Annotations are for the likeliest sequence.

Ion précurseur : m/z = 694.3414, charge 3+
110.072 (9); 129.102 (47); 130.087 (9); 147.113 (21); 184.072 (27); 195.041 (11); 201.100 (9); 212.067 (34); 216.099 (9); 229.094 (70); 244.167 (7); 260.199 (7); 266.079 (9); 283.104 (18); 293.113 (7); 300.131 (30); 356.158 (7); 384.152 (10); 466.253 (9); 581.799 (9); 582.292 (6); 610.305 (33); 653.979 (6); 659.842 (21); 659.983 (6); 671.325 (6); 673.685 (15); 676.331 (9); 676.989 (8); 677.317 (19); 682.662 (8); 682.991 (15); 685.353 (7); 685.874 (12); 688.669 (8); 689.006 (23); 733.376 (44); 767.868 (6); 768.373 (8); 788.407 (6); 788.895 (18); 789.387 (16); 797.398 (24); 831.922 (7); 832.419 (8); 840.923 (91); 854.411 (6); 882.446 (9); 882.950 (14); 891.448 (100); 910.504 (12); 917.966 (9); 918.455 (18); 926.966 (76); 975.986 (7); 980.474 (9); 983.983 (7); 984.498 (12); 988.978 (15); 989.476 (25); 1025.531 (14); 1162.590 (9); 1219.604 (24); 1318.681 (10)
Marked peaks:
147.113 → y1 +K
260.199 → y2 +L
910.504 → y7
1025.531 → y8 +D
1162.590 → y9 +H
581.799 → y9^2
1219.604 → y10 +G
610.305 → y10^2
1318.681 → y11 +V
659.842 → y11^2
733.376 → y12^2 +F
840.923 → y14^2 +SQ
891.448 → y15^2 +T
926.966 → y16^2 +A
983.983 → y17^2 +N
229.094 → b2 +NN
300.131 → b3 +A
129.102 → y1-H2O
130.087 → y1-NH3
788.407 → y13-H2O^2
788.895 → y13-NH3^2
831.922 → y14-H2O^2
882.446 → y15-H2O^2
917.966 → y16-H2O^2
918.455 → y16-NH3^2
212.067 → b2-NH3
283.104 → b3-NH3
384.152 → b4-NH3
201.100 → a2
688.669 → parent-NH3^3
216.099 → SQ internal
293.113 → EY internal
110.072 → immonium H
832.419 → y14-H2O^2 isotope
882.950 → y15-H2O^2 isotope
First choice: NNATSQFVGHDTTREYLK (prob. 99%)
Monoisotopic mass: 2079.9974 Da | Error: +2.4 ppm | Matched intensity: 71% | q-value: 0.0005 | Protein match: Small ribosomal subunit protein eS1 (rps3ae, Q6LZG0) | Protein positions: 82-99 | Cleavage: one end was not made by the enzyme | Stretches of unproven order: S5-Q6, T12-Y16

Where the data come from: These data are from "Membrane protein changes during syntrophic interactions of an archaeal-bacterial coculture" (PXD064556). Organisms in this study: Nitratidesulfovibrio vulgaris str. Hildenborough and Methanococcus maripaludis S2. Sample details: treatment: monoculture; material: whole cells; medium: CCMA medium, anaerobic, 37 °C; time: stationary phase. Protease used: trypsin. Peptides were fragmented with HCD and the spectra were recorded on Orbitrap Exploris 480.